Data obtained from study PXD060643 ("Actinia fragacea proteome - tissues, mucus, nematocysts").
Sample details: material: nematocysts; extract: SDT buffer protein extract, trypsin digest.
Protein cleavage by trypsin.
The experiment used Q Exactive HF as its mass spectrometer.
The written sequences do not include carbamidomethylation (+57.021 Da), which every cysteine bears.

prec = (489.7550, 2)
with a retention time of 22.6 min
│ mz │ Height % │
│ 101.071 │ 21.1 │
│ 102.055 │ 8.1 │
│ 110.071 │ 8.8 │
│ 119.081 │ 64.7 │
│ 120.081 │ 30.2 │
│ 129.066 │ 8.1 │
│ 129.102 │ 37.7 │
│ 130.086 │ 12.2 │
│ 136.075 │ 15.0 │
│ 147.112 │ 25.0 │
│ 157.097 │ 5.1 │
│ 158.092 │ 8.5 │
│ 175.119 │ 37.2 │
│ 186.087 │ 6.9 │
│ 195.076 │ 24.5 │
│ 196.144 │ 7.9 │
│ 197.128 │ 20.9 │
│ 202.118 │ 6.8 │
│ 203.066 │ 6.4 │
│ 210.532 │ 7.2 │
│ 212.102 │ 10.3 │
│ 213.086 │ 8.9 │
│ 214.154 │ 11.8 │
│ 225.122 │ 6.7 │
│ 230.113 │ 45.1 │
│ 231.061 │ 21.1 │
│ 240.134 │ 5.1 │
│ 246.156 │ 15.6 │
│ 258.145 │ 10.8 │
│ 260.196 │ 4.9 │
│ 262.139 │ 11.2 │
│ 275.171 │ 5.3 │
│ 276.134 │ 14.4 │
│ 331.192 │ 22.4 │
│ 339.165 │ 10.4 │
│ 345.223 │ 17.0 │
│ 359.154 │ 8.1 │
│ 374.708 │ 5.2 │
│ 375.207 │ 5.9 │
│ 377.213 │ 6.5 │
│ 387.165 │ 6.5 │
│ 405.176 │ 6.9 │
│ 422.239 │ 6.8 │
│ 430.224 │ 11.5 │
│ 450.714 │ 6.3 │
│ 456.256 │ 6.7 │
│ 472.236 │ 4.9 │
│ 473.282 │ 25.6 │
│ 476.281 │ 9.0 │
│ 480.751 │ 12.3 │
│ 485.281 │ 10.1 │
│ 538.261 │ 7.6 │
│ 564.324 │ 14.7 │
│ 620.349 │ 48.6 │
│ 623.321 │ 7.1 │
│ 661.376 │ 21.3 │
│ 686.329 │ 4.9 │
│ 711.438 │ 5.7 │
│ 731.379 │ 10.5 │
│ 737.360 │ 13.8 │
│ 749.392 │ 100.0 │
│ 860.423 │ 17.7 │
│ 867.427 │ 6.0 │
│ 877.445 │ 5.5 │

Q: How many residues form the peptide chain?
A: Residue count: 8.

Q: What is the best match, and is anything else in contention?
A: TQEFQVAR
Conf.: almost certain, 99%

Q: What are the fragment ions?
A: 101.071: Imm-Q | 102.055: Imm-E | 120.081: Imm-F | 158.092: y1-NH3 | 175.119: y1 | 202.118: a2 | 212.102: b2-H2O | 213.086: b2-NH3 | 230.113: b2 | 246.156: y2 | 276.134: FQ internal | 345.223: y3 | 359.154: b3 | 387.165: QEF-H2O internal | 405.176: QEF internal | 430.224: y7-H2O++ | 456.256: y4-NH3 | 473.282: y4 | 480.751: p-H2O++ | 620.349: y5 | 731.379: y6-H2O | 749.392: y6 | 860.423: y7-NH3 | 877.445: y7

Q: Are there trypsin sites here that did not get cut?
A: No missed cleavages.

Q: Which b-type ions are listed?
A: b2 and b3.